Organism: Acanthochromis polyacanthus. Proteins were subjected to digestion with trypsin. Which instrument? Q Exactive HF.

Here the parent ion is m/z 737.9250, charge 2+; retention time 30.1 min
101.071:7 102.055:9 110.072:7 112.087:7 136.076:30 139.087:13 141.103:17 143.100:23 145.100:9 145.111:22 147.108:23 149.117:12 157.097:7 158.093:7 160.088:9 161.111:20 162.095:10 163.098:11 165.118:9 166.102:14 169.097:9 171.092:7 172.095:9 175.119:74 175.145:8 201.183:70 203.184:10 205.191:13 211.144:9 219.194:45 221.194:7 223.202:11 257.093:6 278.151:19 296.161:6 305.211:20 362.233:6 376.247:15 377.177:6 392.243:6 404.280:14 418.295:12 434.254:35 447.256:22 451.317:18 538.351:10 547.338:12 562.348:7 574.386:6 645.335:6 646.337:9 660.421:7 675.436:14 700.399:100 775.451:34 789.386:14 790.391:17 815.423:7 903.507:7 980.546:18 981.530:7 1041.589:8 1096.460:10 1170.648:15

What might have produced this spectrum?
#1 [iTRAQ8plex]-ELLDPIISDR 0.99

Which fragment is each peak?
102.055	Imm-E
112.087	Imm-R-NH3
158.093	y1-NH3
175.119	y1
305.211	cleaved tag
377.177	y3
434.254	b1
547.338	b2
660.421	b3
700.399	y6
775.451	b4
815.423	y7
1041.589	y9

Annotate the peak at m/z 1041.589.
The ion at m/z 1041.589 is y9, corresponding to the last 9 residues (LLDPIISDR), charge 1+.

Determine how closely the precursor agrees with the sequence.
The error is +0.6 ppm, given a calculated m/z of 737.9246.